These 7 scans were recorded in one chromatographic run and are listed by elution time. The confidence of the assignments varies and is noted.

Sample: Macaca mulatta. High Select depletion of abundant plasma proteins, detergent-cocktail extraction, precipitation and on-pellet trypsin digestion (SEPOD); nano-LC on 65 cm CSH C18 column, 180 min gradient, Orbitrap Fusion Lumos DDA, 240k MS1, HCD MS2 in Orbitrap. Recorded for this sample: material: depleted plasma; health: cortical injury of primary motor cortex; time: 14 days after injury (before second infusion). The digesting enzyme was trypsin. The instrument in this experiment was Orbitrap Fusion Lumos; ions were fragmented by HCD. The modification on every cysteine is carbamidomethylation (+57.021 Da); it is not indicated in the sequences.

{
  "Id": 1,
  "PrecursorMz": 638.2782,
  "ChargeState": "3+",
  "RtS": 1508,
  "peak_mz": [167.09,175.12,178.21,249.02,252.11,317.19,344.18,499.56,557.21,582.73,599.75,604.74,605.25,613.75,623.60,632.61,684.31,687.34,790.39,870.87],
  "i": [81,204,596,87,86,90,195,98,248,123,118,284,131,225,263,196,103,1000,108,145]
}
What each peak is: y_1 = 175.12; y_6 = 687.34; y_6^2+ = 344.18; y_12^2+ = 684.31; y_15^2+ = 870.87; b_10^2+ = 557.21; b_11^2+ = 613.75; b_11-18^2+ = 604.74
First choice: ATEDEGSEQKIPEATNR plus a calcium ion in place of two protons (+37.947 Da), site not determined
Estimated probability: 0.40

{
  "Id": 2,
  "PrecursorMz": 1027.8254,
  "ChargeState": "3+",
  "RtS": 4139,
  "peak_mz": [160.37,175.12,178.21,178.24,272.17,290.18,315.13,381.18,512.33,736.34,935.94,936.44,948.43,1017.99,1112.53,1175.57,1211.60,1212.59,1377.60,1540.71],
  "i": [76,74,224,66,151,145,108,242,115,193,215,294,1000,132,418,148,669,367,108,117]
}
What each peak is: y_2 = 290.18; y_6 = 736.34; y_8 = 948.43; y_10 = 1175.57; y_12 = 1377.60; y_17^2+ = 935.94; b_10 = 1112.53; b_11 = 1211.60; b_19^2+ = 1017.99; y_2-18 = 272.17; GQE internal = 315.13; PPAD internal = 381.18
First choice: LGQEGVQREDVPPADLSDQVPDTESETR(me)
Estimated probability: 0.15
Alternatives: LGQEGVQREDVPPADLSDQVPDTE(me)SETR 0.10; LGQEGVQREDVPPADLSDQVPDTESE(me)TR 0.10
Localization is not certain.

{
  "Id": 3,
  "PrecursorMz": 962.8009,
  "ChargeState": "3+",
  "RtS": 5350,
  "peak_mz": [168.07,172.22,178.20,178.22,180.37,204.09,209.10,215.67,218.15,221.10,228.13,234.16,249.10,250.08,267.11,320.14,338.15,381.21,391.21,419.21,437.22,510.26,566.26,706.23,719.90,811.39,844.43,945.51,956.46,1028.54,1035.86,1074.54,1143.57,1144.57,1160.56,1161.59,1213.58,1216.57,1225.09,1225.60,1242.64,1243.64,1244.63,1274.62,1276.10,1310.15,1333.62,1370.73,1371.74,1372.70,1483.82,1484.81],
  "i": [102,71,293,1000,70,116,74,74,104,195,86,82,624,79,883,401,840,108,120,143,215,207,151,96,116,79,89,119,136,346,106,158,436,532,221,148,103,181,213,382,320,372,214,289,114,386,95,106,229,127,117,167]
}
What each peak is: y_2 = 218.15; y_3 = 381.21; y_4 = 510.26; y_9 = 1028.54; y_10 = 1143.57; y_11 = 1242.64; y_12 = 1370.73; y_13 = 1483.82; b_2 = 267.11; b_3 = 338.15; b_4 = 437.22; b_5 = 566.26; y_11-17 = 1225.60; b_2-18 = 249.10; b_3-18 = 320.14; b_4-18 = 419.21; precursor-17^3+ = 956.46; HA internal = 209.10; y_10 M+1 = 1144.57; y_11 M+1 = 1243.64; y_12 M+1 = 1371.74; y_13 M+1 = 1484.81
First choice: EHAVEGDCDFQLLKVN(deam)GKFSVEYAK via the M+2 peak
Estimated probability: 0.90
Calculated mass: 2883.3749 Da; Bond coverage: 12 of 24; Residues the ladder does not order: E1-H2, G6-L12, G17-V21, A24-K25

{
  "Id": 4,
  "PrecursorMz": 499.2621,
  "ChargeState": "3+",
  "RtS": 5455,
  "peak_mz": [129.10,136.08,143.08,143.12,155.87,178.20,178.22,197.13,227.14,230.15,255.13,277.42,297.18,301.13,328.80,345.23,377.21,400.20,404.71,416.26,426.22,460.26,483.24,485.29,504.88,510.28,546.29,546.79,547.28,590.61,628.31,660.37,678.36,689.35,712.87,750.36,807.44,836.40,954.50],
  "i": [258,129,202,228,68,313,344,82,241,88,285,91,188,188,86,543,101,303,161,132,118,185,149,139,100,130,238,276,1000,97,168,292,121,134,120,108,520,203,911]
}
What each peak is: y_3 = 345.23; y_4 = 460.26; y_5 = 547.28; y_6 = 660.37; y_7 = 807.44; y_8 = 954.50; y_9^2+ = 546.29; y_12^2+ = 712.87; b_2 = 143.08; b_6 = 689.35; b_7 = 836.40; YH internal = 301.13; VYH internal = 400.20; imm. Y = 136.08; y_9^2+ M+1 = 546.79
First choice: AAVYHFFISDGVR(me)
Estimated probability: 0.85
Calculated mass: 1494.7619 Da; Error: +1.7 ppm; Bond coverage: 9 of 12; Residues the ladder does not order: V3-Y4, G11-R13

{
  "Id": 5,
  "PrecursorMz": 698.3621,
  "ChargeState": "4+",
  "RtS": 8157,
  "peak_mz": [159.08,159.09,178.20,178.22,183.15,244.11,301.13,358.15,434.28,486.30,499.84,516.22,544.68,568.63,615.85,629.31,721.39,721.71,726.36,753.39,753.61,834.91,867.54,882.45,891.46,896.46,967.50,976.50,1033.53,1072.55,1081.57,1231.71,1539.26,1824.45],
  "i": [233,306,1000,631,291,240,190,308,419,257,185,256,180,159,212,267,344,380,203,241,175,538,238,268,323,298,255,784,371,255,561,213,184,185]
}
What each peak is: y_4 = 486.30; y_7 = 867.54; y_7^2+ = 434.28; y_10^2+ = 615.85; y_13^2+ = 834.91; y_14^2+ = 891.46; y_16^2+ = 976.50; y_18^2+ = 1081.57; y_18^3+ = 721.39; b_2 = 159.08; b_5 = 516.22; b_6 = 629.31; b_7 = 726.36; b_9 = 896.46; y_14-18^2+ = 882.45; y_16-18^2+ = 967.50; y_18-18^2+ = 1072.55; GW internal = 244.11; WN internal = 301.13; GWN internal = 358.15; imm. W = 159.09
First choice: SAGWNIPIGLLYCDLPEPRKPLEK plus an aluminium ion in place of three protons (+23.958 Da), site not determined
Estimated probability: 0.40

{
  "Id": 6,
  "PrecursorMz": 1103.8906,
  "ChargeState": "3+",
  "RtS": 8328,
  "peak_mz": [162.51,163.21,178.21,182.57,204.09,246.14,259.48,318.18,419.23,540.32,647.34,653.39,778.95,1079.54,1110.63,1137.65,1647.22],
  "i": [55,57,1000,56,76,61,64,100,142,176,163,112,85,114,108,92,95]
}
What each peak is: y_3 = 318.18; y_4 = 419.23; y_6 = 647.34; y_10 = 1079.54; b_5 = 540.32; b_6 = 653.39; b_10 = 1110.63
First choice: AIQNLIKEEAFLGITDENTEGEFVDLTGNK via the M+1 peak
Estimated probability: 0.60

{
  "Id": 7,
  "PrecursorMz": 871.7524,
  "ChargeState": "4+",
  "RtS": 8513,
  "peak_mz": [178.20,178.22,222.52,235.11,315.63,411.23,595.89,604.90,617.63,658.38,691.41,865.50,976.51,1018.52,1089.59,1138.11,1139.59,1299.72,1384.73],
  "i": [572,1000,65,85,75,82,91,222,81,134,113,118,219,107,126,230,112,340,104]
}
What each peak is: y_10 = 1089.59; y_12 = 1299.72; y_21^2+ = 1138.11; b_11^2+ = 604.90; b_24^3+ = 865.50; y_6-17 = 658.38; b_4-17 = 411.23; b_11-18^2+ = 595.89
First choice: LSNLIKLAQKVPTADLEHVLPLAEDVTNILSK via the M+1 peak
Estimated probability: 0.60